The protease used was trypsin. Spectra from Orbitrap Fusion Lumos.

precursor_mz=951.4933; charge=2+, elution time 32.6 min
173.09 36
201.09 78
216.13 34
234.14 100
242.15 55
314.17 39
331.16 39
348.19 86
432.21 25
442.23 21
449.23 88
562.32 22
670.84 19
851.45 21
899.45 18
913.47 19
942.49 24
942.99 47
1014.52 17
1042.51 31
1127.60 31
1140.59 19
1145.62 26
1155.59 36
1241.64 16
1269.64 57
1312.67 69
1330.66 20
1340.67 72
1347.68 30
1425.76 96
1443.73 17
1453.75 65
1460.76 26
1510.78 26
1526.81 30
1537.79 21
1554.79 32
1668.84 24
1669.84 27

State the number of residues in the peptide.
17 residues in total.

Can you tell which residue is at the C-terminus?
Lysine, written K.

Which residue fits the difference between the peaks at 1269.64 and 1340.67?
The gap comes to 71.03. The residue that fits is alanine (A), residue mass 71.04.

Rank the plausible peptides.
AELQLSDRELNALTNSK, almost certain

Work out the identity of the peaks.
234.14 → y2
1425.76 → a13
449.23 → y4
348.19 → y3
201.09 → b2
1340.67 → b12
1312.67 → a12
1453.75 → b13
1269.64 → b11
242.15 → int. LQ
942.99 → precursor-NH3++
314.17 → b3
331.16 → y3-NH3
173.09 → a2
1155.59 → b10
216.13 → y2-H2O
1554.79 → b14
1127.60 → a10
1042.51 → b9
1526.81 → a14
1347.68 → y12
1669.84 → b15 13C
1460.76 → y13
1145.62 → y10
432.21 → y4-NH3
1668.84 → b15
942.49 → precursor-H2O++
562.32 → y5
442.23 → b4
851.45 → y15++
1330.66 → y12-NH3
670.84 → b12++
913.47 → b8
1014.52 → a9
1443.73 → y13-NH3
1241.64 → a11